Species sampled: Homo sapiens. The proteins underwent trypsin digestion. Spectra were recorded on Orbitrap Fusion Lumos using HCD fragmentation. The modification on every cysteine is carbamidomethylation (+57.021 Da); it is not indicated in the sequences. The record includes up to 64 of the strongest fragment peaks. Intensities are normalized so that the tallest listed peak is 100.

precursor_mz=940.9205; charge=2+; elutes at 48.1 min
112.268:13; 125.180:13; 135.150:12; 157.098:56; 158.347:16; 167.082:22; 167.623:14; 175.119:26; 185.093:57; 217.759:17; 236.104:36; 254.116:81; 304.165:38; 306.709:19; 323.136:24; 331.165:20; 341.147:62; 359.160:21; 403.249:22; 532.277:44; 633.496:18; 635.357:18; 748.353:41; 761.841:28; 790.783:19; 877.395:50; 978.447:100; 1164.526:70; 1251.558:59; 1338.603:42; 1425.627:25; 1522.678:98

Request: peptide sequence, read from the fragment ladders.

The precursor sits at m/z 940.9205 with charge 2+, so the neutral mass is 1879.826 Da.

y ladder as read from the C-terminus, with water plus a proton (19.018) as the base:
y1 175.119: +156.101 = R
y2 304.165: +129.046 = E
y4 532.277: +228.112 = a gap that could be D + L/I, or E + V, or M + P
y6 748.353: +216.076 = a gap that could be D + T, or E + S
y7 877.395: +129.042 = E
y8 978.447: +101.052 = T
y9 1164.526: +186.079 = W
y10 1251.558: +87.032 = S
y11 1338.603: +87.045 = S
y12 1425.627: +87.024 = S
y13 1522.678: +97.051 = P
MH+ - last y ion: 358.16 = an unassigned stretch

The b ladder begins at 1.007 (a proton) and is read from the N-terminus:
b2 185.093: +184.086 = a gap that could be P + S
b4 359.160: +174.067 = possibly S + S

These singly charged ions give only part of the sequence: {184.086}{174.067}PSSSWTE{216.076}{228.112}ER.

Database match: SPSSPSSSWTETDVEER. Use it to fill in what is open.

Gap 184.086 -> SP (184.085)
Gap 174.067 -> SS (174.064)
Gap 216.076 -> TD (216.075)
Gap 228.112 -> VE (228.111)
The peptide's calculated mass is 1879.807 Da.

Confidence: 99%
Assigned peaks:
157.10 a2
167.08 b2-H2O
175.12 y1
185.09 b2
254.12 b3-H2O
304.17 y2
331.17 a4
341.15 b4-H2O
359.16 b4
532.28 y4
748.35 y6
761.84 y13 2+
877.40 y7
978.45 y8
1164.53 y9
1251.56 y10
1338.60 y11
1425.63 y12
1522.68 y13